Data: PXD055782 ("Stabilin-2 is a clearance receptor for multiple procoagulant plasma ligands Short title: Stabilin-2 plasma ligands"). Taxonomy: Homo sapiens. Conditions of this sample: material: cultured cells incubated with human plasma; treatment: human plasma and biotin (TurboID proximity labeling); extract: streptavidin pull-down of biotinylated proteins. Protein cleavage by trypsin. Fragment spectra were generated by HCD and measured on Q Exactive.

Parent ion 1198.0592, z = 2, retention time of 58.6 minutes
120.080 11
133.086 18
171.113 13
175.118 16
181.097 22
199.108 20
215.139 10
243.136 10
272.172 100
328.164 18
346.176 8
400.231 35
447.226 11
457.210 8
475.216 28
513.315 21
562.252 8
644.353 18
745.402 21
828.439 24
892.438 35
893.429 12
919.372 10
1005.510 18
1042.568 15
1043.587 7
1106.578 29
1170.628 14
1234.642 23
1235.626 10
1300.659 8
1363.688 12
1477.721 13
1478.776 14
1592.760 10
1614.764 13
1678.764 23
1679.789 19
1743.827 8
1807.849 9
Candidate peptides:
- LEPTFESNNEQTIM[+15.9949]TMLQPR, probability 90%
Modifications: oxidation on M14; Error: -6.6 ppm; Organism: Homo sapiens
Peak annotations:
immonium F	120.080
int(PT-CO)	171.113
y1	175.118
int(PT-H2O)	181.097
int(PT)	199.108
a2	215.139
b2	243.136
y2	272.172
int(PTF-H2O)	328.164
int(PTF)	346.176
y3	400.231
int(EPTF)	475.216
y4	513.315
int(PTFES)	562.252
y5	644.353
y6	745.402
y7-CH4SO	828.439
y7	892.438
y8	1005.510
y9-CH4SO	1042.568
y9	1106.578
y10-CH4SO	1170.628
y10	1234.642
y11	1363.688
y12	1477.721
y14	1678.764
y15-CH4SO	1743.827
y15	1807.849